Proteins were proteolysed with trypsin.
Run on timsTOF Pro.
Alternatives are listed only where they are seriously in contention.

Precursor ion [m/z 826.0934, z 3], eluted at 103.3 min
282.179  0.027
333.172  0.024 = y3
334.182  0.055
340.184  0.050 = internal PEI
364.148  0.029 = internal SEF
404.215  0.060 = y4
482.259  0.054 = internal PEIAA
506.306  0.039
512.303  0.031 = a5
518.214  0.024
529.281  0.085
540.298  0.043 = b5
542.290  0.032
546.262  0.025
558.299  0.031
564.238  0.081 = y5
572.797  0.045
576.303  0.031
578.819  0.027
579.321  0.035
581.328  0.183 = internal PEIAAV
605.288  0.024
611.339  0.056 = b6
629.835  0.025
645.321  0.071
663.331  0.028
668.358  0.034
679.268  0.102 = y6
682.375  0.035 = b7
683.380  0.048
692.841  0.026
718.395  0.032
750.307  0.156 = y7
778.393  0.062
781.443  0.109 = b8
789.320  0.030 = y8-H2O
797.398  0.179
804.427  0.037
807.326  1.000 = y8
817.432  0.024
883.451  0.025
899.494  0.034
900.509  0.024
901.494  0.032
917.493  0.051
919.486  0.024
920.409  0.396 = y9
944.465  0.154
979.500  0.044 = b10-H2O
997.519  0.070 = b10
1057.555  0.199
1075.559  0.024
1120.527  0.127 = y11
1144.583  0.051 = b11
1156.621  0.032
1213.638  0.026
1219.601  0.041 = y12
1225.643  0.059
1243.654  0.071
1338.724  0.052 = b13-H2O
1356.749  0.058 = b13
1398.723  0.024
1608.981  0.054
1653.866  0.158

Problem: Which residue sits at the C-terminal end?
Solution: K, lysine.

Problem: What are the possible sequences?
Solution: VTPEIAAVSEFLVSLLGADC(cam)AGEK
How sure: confident
Runners-up: none in contention

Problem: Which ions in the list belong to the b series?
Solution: b5, b6, b7, b8, b10, b11 and b13.